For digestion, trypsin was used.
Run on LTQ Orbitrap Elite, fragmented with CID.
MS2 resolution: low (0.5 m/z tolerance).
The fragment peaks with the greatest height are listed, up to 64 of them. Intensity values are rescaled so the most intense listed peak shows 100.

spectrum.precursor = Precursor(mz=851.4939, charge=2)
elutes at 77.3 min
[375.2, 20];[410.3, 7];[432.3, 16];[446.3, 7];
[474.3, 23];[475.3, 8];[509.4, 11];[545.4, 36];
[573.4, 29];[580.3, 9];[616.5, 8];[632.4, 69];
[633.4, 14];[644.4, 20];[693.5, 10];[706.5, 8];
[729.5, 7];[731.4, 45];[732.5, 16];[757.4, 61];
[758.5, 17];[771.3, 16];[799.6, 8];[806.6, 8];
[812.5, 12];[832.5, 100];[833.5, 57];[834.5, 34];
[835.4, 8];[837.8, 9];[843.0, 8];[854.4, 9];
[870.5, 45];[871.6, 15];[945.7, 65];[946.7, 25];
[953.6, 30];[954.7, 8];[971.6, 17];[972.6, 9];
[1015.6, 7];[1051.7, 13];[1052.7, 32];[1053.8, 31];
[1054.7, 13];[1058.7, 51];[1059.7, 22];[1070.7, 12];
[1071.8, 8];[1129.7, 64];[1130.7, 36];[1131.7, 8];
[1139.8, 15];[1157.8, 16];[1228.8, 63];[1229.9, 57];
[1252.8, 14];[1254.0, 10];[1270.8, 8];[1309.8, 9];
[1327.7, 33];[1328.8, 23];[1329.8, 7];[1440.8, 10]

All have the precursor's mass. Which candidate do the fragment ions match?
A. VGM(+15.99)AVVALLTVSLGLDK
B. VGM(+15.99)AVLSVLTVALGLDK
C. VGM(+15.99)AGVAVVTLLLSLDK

The answer is A.

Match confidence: confident, 99%
Fragment ions: b4 or y3 375.2 | y4 432.3 | a5 446.3 | b5 474.3 | b5 13C 475.3 | y5 545.4 | b6 573.4 | a7 616.5 | y6 632.4 | y6 13C 633.4 | b7 644.4 | a8 729.5 | y7 731.4 | y7 13C 732.5 | b8 757.4 | b8 13C 758.5 | y8 832.5 | y8 13C 833.5 | b9 870.5 | b9 13C 871.6 | y9 945.7 | y9 13C 946.7 | b10-H2O 953.6 | b10-H2O 13C 954.7 | b10 971.6 | b10 13C 972.6 | b11-H2O 1052.7 | y10 1058.7 | y10 13C 1059.7 | b11 1070.7 | b11 13C 1071.8 | y11 1129.7 | y11 13C 1130.7 | b12-H2O 1139.8 | b12 1157.8 | y12 1228.8 | y12 13C 1229.9 | b13-H2O 1252.8 | b13-H2O 13C 1254.0 | b13 1270.8 | b14-H2O or y13-H2O 1309.8 | y13 or b14 1327.7 | b15 1440.8